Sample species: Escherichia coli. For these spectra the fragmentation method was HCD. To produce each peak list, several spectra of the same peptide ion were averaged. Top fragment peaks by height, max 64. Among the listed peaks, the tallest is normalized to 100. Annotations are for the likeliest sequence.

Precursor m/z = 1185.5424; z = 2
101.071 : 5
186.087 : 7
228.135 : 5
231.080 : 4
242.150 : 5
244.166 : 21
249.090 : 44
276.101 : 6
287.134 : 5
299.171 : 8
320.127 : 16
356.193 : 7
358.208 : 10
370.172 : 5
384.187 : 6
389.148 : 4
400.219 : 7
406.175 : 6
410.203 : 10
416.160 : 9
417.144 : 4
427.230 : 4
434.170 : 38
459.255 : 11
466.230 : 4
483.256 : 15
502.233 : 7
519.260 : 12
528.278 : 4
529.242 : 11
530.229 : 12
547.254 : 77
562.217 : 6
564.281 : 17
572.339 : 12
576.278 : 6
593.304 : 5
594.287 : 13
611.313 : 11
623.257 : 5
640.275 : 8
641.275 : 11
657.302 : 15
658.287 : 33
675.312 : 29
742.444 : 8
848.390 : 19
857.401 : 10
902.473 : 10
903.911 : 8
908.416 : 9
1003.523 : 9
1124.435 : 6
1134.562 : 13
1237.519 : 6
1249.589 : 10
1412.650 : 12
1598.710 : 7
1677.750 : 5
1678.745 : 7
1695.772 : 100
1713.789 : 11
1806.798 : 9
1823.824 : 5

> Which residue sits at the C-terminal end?
Lysine, written K.

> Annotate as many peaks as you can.
y2+ +PK (244.166) | y3+ +N (358.208) | y4+ +T (459.255) | y5+ +L (572.339) | y7+ +GL (742.444) | y8+ +C(cam) (902.473) | y9+ +T (1003.523) | y10+ +M (1134.562) | y11+ +D (1249.589) | y12+ +Y (1412.650) | y14+ +GE (1598.710) | y15+ +P (1695.772) | y15++ (848.390) | y16+ +Q (1823.824) | b2+ +M(ox)T (249.090) | b3+ +A (320.127) | b4+ +N (434.170) | b5+ +L (547.254) | b6+ +Q (675.312) | y15-H2O+ (1677.750) | y15-NH3+ (1678.745) | y16-NH3+ (1806.798) | y16-NH3++ (903.911) | b2-H2O+ (231.080) | b4-CH4SO+ (370.172) | b4-H2O+ (416.160) | b4-NH3+ (417.144) | b5-CH4SO+ (483.256) | b5-H2O+ (529.242) | b5-NH3+ (530.229) | b6-CH4SO+ (611.313) | b6-H2O+ (657.302) | b6-NH3+ (658.287) | a4+ (406.175) | a5+ (519.260) | AN internal (186.087) | NL internal (228.135) | LQ internal (242.150) | TAN internal (287.134) | ANL internal (299.171) | NLQ internal (356.193) | TANL internal (400.219) | ANLQ internal (427.230) | PGEYD internal (562.217) | imm Q (101.071)

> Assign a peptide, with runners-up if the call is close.
M(ox)TANLQPGEYDMTC(cam)GLLTNPK
Match confidence: 0.99
Other possibilities: nothing close